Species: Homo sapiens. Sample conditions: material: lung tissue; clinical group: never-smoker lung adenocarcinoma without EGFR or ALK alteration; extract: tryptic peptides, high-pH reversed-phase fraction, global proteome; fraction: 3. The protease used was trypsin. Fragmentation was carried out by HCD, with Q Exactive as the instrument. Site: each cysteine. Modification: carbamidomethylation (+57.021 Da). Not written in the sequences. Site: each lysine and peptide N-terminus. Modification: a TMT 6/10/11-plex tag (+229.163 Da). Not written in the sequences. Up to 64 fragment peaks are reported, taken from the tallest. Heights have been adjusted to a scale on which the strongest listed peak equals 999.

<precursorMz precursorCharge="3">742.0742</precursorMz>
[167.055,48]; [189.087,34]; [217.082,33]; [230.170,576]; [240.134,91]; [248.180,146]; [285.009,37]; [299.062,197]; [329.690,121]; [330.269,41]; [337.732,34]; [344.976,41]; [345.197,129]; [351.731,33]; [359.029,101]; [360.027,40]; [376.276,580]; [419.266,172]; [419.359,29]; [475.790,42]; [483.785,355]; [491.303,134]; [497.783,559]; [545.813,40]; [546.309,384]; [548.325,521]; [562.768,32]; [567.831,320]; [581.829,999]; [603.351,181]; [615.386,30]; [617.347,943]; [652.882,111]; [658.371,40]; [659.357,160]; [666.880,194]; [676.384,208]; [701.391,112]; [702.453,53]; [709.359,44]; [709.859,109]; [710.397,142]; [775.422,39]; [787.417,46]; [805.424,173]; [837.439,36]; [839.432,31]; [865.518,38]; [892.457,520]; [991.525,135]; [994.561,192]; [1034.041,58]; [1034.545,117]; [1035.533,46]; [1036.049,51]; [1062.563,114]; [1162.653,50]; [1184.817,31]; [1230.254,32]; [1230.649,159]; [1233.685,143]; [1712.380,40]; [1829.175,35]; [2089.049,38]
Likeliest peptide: DKYEPAAVSEQGDK
Match probability: 99%
Alternatives: -
PTMs: only the fixed ones | Calculated mass: 2223.1992 Da | Mass error: +0.7 ppm | Explained intensity: 74% | Precursor neutral mass: 2223.201 Da | Order not shown by the fragments: none
Peak annotations: 189.087 = internal-SE-CO, 217.082 = internal-SE, 230.170 = cleaved tag, 240.134 = internal-PAA, 329.690 = y4-H2O²⁺, 345.197 = b1, 351.731 = b2²⁺, 376.276 = y1, 491.303 = y2, 497.783 = b4²⁺, 546.309 = b5²⁺, 548.325 = y3, 581.829 = b6²⁺, 617.347 = b7²⁺, 658.371 = y4-H2O, 659.357 = y4-NH3, 666.880 = b8²⁺, 676.384 = y4, 701.391 = b9-H2O²⁺, 702.453 = b2, 710.397 = b9²⁺, 787.417 = y5-H2O, 805.424 = y5, 865.518 = b3, 892.457 = y6, 991.525 = y7, 994.561 = b4, 1062.563 = y8, 1162.653 = b6, 1230.649 = y10, 1233.685 = b7